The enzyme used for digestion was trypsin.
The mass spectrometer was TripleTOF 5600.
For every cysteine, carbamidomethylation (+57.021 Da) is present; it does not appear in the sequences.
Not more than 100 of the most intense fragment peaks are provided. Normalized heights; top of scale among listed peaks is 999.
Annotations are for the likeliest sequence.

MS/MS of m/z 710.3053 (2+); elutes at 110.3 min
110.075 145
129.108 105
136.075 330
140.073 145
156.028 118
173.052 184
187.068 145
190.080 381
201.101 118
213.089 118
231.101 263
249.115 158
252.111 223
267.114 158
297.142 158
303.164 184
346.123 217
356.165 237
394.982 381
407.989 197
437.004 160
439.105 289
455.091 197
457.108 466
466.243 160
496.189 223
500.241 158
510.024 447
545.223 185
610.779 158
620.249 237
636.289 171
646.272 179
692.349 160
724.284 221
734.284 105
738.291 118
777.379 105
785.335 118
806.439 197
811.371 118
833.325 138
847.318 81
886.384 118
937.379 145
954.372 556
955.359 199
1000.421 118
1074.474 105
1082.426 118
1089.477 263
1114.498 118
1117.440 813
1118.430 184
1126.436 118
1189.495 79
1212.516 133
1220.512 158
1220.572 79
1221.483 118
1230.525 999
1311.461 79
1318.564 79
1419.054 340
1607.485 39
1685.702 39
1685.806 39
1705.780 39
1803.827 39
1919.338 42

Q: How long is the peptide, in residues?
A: The peptide is 12 residues long.

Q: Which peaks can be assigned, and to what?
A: 136.075 is Imm-Y, 173.052 is y2-NH3+, 190.080 is y2+, 213.089 is b2-H2O+, 231.101 is b2+, 303.164 is y3+, 346.123 is b3+, 954.372 is b8+, 1074.474 is y9+, 1117.440 is b9+, 1189.495 is y10+, 1212.516 is b10-H2O+, 1230.525 is b10+, 1318.564 is y11+

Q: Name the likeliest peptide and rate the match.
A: TEDINHEDYLNG
Est. probability: 0.99

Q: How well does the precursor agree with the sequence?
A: A theoretical m/z of 710.3048 puts the error at +0.7 ppm.

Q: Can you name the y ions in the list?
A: y2, y3, y9, y10 and y11.